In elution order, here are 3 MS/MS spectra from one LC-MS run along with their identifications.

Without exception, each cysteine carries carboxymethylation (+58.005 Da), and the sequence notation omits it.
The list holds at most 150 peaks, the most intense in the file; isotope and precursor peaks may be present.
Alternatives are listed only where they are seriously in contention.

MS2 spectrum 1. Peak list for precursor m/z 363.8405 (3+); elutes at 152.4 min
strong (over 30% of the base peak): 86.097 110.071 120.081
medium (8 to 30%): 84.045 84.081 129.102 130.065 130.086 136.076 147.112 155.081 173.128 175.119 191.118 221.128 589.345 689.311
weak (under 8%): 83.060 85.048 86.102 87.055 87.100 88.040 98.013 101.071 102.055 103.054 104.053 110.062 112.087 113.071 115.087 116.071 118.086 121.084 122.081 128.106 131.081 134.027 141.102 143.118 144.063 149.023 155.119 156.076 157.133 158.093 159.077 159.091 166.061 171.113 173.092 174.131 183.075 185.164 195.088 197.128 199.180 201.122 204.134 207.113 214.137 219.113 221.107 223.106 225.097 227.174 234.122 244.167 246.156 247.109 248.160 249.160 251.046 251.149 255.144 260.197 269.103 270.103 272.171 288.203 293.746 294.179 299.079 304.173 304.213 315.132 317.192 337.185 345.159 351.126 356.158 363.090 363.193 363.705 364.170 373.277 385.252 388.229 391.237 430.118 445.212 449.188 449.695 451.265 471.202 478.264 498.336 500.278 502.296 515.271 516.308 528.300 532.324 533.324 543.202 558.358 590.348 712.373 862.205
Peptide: EASICHMLK (confident)
Modifications: only the fixed ones; Error: +0.2 ppm; Bonds covered: 6 of 8
Assigned peaks:
- Imm-E-18, 84.045
- Imm-K-17, 84.081
- Imm-E-18+i, 85.048
- Imm-L/I, 86.097
- Imm-L/I+i, 87.100
- a1, 102.055
- Imm-M, 104.053
- Imm-H, 110.071
- y1-18, 129.102
- y1-17, 130.086
- y1, 147.112
- a2, 173.092
- b2-18, 183.075
- y2, 260.197
- y5(2+), 345.159
- y3, 391.237
- int CHM, 430.118
- y7(2+), 445.212
- y4, 528.300
- int ICHM, 543.202
- y5, 689.311

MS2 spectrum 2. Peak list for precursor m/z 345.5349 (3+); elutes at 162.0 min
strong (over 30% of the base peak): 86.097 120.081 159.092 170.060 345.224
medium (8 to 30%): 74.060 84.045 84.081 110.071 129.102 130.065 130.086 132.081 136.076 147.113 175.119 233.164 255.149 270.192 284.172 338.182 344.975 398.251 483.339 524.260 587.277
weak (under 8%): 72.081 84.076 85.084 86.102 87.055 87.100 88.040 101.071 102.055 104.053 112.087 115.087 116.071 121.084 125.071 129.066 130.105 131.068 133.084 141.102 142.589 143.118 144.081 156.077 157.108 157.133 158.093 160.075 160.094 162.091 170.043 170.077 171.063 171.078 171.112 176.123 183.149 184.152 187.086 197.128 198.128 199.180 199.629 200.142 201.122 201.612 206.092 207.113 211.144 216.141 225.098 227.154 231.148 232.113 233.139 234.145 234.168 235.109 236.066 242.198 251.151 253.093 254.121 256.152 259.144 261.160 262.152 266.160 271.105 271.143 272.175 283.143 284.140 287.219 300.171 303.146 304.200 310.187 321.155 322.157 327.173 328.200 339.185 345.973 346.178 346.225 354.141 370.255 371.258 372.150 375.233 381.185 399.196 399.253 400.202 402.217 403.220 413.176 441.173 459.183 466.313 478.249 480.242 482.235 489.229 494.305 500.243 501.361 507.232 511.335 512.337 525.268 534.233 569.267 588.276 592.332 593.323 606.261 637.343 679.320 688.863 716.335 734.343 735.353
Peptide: RLQIWYR (confident)
Modifications: none; Error: +0.7 ppm; Bonds covered: 5 of 6; Protein: NADH dehydrogenase [ubiquinone] iron-sulfur protein 7, mitochondrial (NDUFS7, U3DBY4)
Assigned peaks:
- Imm-Q-17, 84.045
- Imm-L/I, 86.097
- Imm-L/I+i, 87.100
- Imm-Q, 101.071
- Imm-R-17, 112.087
- Imm-Y, 136.076
- y1-18, 157.108
- y1-17, 158.093
- Imm-W, 159.092
- Imm-W+i, 160.094
- y1, 175.119
- y1+i, 176.123
- b3(2+), 199.629
- a2, 242.198
- y3-17(2+), 254.121
- b2, 270.192
- y2-17, 321.155
- y2, 338.182
- y2+i, 339.185
- a3, 370.255
- a3+i, 371.258
- b3, 398.251
- b3+i, 399.253
- a4, 483.339
- b4-17, 494.305
- y3-17, 507.232
- b4, 511.335
- b4+i, 512.337
- y3, 524.260
- y3+i, 525.268
- y4, 637.343

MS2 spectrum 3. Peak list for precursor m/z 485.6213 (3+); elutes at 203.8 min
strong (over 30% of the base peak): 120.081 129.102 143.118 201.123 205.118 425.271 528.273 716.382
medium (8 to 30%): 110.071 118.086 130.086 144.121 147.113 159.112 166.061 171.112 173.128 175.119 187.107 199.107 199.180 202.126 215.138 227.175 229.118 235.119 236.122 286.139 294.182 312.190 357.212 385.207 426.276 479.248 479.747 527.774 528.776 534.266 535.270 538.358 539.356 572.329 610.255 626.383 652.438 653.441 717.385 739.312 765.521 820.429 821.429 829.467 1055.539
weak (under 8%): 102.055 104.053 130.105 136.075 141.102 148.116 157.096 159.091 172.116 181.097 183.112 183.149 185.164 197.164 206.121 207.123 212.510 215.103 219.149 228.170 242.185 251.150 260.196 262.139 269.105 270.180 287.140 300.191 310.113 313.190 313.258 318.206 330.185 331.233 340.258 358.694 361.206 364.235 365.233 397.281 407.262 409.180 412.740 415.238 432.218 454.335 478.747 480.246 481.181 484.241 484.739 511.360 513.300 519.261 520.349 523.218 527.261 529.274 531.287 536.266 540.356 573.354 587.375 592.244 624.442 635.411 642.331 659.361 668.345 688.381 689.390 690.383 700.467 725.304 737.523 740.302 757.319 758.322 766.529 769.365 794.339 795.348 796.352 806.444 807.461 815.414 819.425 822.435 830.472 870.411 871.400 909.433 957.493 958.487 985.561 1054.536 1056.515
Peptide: LKDLGVLGSFIHR (probable)
Modifications: none; Error: +1.1 ppm; Bonds covered: 8 of 12
Assigned peaks:
- Imm-H, 110.071
- Imm-F, 120.081
- y1, 175.119
- b2, 242.185
- y5(2+), 330.185
- b3, 357.212
- y6(2+), 358.694
- y7(2+), 415.238
- y4, 572.329
- b6, 626.383
- y5-17, 642.331
- y5, 659.361
- y6, 716.382
- y6+i, 717.385
- y7, 829.467
- y7+i, 830.472
- y9, 985.561

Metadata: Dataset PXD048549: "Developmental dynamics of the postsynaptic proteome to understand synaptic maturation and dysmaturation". The study covers Callithrix jacchus and Mus musculus. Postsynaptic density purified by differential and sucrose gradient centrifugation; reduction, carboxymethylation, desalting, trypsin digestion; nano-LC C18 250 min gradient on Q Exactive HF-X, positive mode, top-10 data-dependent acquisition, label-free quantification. Sample conditions: health: normal; time: adult; extract: postsynaptic density fraction. Cleaved with trypsin. Fragmentation: HCD; instrument: Q Exactive HF-X.